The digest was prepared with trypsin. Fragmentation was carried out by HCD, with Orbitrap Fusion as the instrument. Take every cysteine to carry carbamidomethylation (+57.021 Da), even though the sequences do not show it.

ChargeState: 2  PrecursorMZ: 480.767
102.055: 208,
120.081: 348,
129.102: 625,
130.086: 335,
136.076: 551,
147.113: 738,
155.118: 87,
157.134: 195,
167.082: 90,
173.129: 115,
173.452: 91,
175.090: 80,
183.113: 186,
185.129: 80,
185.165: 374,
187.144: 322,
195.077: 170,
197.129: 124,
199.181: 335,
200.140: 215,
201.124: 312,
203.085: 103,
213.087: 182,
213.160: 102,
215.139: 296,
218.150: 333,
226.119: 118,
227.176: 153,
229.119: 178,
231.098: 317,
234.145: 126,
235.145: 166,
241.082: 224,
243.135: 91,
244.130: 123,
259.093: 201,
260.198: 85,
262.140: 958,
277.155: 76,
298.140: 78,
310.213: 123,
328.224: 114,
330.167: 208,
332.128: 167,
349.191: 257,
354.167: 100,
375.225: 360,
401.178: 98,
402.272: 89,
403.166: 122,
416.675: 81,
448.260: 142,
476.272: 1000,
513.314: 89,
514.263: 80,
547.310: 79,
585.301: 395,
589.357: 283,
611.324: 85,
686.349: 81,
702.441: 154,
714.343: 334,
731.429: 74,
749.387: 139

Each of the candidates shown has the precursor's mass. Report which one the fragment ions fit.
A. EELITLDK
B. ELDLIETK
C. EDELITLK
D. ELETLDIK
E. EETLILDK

Answer A: EELITLDK. b and y ions matched in the spectrum: 7 for A, 2 for B, 2 for C, 5 for D and 5 for E.

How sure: 0.99
Interpreted peaks: 476.27 [y(4)], 262.14 [y(2)], 147.11 [y(1)], 129.10 [y(1)-H2O], 375.23 [y(3)], 130.09 [y(1)-NH3], 231.10 [a(2)], 589.36 [y(5)], 241.08 [b(2)-H2O], 102.06 [a(1)], 330.17 [int(TLD)], 259.09 [b(2)], 702.44 [y(6)], 310.21 [int(LIT-H2O)], 244.13 [y(2)-H2O], 328.22 [int(LIT)], 354.17 [b(3)-H2O]
Looks chimeric with: ALREDELYVMAK [z=3] - 185.13 [b(2)], 218.15 [y(2)], 349.19 [y(3)], 448.26 [y(4)], 585.30 [b(5)], 611.32 [y(5)], 714.34 [b(6)]